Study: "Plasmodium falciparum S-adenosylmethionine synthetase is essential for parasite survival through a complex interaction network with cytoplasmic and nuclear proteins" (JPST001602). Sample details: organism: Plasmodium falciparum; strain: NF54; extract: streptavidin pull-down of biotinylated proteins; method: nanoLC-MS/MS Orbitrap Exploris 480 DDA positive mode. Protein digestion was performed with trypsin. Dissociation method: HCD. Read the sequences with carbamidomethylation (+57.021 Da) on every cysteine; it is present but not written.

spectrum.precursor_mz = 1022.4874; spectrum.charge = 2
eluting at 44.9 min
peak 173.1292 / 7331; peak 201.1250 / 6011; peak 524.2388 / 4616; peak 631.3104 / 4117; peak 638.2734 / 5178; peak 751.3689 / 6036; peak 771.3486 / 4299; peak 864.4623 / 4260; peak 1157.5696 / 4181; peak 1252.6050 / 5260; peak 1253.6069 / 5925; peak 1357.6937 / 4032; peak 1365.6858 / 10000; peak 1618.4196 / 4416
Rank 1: SLADYEIMEQILNDDFK (0.90)
Molecular formula: C90H138N20O32S
Calculated mass: 2042.9507 Da
Neutral mass: 2042.960 Da
Order not shown by the fragments: S1-L2, A3-E6, M8-Q10, L12-N13, D14-K17
Annotation:
1365.6858  y11
173.1292  a2
751.3689  y6
201.1250  b2
1253.6069  y10 M+1
1252.6050  y10
524.2388  y4
864.4623  y7